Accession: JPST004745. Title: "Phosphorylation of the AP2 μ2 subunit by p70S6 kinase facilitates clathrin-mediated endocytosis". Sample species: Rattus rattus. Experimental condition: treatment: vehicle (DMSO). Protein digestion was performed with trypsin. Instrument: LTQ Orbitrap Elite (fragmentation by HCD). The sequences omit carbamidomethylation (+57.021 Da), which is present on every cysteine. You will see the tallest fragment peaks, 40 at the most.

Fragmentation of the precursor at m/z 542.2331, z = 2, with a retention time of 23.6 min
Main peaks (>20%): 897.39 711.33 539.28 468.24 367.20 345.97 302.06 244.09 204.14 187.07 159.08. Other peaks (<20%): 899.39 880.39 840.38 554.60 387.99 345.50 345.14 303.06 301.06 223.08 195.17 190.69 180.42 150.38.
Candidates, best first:
- GEGEGDATYGK - 99%
Elemental formula: C44H66N12O20 | Mass error: +0.0 ppm | Bonds covered: 7 of 10 | From protein: Green fluorescent protein (GFP, P42212) | Neutral mass: 1082.452 Da | Termini: one end was not made by the enzyme
What each peak is:
| m/z | ion |
|---|---|
| 204.14 | y2 +GK |
| 367.20 | y3 +Y |
| 468.24 | y4 +T |
| 539.28 | y5 +A |
| 711.33 | y7 +GD |
| 840.38 | y8 +E |
| 897.39 | y9 +G |
| 187.07 | b2 +GE |
| 244.09 | b3 +G |
| 159.08 | a2 |
| 345.14 | int(GDAT) |